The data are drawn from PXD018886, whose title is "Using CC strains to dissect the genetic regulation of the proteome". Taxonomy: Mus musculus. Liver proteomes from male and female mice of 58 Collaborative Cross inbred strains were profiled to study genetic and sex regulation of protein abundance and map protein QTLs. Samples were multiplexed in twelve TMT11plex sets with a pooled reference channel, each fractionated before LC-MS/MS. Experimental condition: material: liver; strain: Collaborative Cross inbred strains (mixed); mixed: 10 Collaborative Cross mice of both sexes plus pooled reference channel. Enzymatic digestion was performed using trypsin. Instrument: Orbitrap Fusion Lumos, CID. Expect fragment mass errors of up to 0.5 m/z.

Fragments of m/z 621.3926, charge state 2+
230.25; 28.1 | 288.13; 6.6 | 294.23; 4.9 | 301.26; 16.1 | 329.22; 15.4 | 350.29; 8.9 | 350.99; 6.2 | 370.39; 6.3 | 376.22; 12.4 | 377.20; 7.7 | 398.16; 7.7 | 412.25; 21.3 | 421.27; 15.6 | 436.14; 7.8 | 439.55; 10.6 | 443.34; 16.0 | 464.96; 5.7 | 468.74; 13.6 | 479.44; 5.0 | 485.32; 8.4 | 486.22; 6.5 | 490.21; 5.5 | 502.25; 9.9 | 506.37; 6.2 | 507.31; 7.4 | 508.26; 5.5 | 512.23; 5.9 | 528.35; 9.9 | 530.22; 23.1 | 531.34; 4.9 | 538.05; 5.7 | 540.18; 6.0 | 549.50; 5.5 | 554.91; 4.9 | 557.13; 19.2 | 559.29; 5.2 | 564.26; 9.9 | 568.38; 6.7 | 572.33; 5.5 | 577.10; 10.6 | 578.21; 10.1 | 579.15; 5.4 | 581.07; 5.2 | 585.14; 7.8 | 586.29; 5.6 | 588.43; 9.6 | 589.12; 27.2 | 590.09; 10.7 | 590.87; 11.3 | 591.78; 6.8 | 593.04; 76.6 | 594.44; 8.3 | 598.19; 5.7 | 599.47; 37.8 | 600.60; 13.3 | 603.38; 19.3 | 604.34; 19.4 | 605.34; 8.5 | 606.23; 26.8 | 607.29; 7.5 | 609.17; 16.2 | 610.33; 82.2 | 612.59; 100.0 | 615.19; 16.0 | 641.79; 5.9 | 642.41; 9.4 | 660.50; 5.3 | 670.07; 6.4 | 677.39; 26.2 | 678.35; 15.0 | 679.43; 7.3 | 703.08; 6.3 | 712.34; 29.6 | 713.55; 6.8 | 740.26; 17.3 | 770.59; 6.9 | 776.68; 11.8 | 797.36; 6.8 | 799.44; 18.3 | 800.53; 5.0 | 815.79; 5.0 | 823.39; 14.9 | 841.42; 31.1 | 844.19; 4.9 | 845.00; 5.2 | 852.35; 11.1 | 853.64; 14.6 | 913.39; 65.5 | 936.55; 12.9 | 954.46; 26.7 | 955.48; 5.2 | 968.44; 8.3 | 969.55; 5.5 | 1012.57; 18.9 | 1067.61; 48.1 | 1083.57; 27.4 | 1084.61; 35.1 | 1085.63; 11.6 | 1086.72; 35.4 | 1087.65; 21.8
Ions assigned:
| m/z | ion |
|---|---|
| 288.13 | y2 |
| 615.19 | y5 |
| 712.34 | y6 |
| 799.44 | y7 |
| 913.39 | y8 |
| 329.22 | b1 |
| 530.22 | b3 |
| 740.26 | b5 |
| 841.42 | b6 |
| 954.46 | b7 |
| 1067.61 | b8 |
| 512.23 | b3-H2O |
| 609.17 | b4-H2O |
| 823.39 | b6-H2O |
| 936.55 | b7-H2O |
| 502.25 | y4 or a3 |
| 612.59 | parent-H2O^2 |
| 531.34 | b3+i |
| 800.53 | y7+i |
| 955.48 | b7+i |
Sequences that fit: {"(tmt)-VNSPITLLR": "99%"}
Modifications: a TMT 6/10/11-plex tag on the N-terminus
Calculated monoisotopic mass: 1240.7706 Da
Mass error: +0.0 ppm
Intensity explained: 31%
Backbone bonds with an ion: 8 of 8
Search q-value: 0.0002
Source protein: RAB6A-GEF complex partner protein 2 (Rgp1, Q8BHT7)
Location: 145-153
Measured neutral mass: 1240.771 Da
Order not fixed by the main ion series: none